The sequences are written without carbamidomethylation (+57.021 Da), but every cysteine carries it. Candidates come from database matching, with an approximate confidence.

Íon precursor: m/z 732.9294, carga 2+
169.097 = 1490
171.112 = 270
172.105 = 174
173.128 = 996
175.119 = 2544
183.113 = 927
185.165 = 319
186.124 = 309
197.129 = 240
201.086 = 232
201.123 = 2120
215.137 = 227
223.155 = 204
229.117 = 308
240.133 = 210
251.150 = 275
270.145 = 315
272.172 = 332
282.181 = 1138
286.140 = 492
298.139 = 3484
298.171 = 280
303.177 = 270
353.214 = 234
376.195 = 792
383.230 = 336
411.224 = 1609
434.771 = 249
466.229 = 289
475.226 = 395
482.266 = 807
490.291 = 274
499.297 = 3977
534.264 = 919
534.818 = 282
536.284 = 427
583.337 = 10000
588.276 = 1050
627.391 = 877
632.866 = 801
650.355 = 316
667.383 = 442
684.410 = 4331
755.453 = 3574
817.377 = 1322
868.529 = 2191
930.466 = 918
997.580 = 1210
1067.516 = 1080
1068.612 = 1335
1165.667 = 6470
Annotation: internal PA 169.097 | a2 173.128 | y1 175.119 | b2-H2O 183.113 | internal GK 186.124 | internal VP 197.129 | internal AE 201.086 | b2 201.123 | b3-H2O 282.181 | internal PAE 298.139 | y2 303.177 | internal PAEL 411.224 | y8++ 434.771 | y4-NH3 482.266 | y9-H2O++ 490.291 | y4 499.297 | y11++ 583.337 | y5 627.391 | y12++ 632.866 | y6-NH3 667.383 | y6 684.410 | y7 755.453 | y8 868.529 | y9 997.580 | y10 1068.612 | y11 1165.667
Assignment: LSVPAELAGKPVQR 0.99
PTMs: none | Calculated mass: 1463.8460 Da | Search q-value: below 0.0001 | Species: Ruegeria pomeroyi

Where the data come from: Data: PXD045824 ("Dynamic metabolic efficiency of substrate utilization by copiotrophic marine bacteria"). The study's record names Alteromonas macleodii and Ruegeria pomeroyi DSS-3. Recorded for this sample: strain: DSS-3; material: cells; medium: acetate. Protease used: trypsin. Spectrometer: Orbitrap Fusion.